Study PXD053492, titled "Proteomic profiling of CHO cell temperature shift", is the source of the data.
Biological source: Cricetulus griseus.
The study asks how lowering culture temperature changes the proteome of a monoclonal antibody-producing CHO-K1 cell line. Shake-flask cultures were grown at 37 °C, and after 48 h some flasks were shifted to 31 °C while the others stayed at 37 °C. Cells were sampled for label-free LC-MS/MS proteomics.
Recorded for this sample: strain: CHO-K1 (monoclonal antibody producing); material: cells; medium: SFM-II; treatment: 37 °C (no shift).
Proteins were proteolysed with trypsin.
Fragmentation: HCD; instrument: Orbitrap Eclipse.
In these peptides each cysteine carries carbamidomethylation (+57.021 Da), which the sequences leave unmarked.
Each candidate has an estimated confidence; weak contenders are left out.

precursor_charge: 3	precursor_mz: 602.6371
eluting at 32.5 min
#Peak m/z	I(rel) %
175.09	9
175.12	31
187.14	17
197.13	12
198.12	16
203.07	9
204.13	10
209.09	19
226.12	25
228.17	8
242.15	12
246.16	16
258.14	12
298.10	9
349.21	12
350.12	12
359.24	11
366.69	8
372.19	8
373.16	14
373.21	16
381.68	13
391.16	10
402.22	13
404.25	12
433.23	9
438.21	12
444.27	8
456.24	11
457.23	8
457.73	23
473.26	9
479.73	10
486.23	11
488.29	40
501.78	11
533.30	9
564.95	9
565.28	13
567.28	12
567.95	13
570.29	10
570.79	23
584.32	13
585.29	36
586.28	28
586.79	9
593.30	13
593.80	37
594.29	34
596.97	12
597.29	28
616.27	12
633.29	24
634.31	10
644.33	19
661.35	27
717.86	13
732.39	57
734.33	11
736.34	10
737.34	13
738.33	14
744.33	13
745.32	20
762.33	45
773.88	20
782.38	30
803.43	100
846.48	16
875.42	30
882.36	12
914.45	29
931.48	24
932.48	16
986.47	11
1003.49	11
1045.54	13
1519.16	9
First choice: NKENFELQAAQEKEK
Chance of being right: 99%
Runners-up: none in contention
Mods: none
Molecular formula: C77H124N22O28
Calculated monoisotopic mass: 1804.8955 Da
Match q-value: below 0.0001
Observed mass: 1804.889 Da
Order taken from the database: N1-K2, K13-K15
Annotated peaks:
404.25 → y3
533.30 → y4
661.35 → y5
732.39 → y6
366.69 → y6++
803.43 → y7
402.22 → y7++
931.48 → y8
717.86 → y12++
782.38 → y13++
372.19 → b3
486.23 → b4
633.29 → b5
762.33 → b6
381.68 → b6++
875.42 → b7
438.21 → b7++
1003.49 → b8
258.14 → y2-H2O
644.33 → y5-NH3
914.45 → y8-NH3
457.23 → y8-H2O++
457.73 → y8-NH3++
773.88 → y13-NH3++
226.12 → b2-NH3
616.27 → b5-NH3
744.33 → b6-H2O
745.32 → b6-NH3
373.16 → b6-NH3++
986.47 → b8-NH3
596.97 → precursor-NH3+++
242.15 → int. LQ
391.16 → int. ENF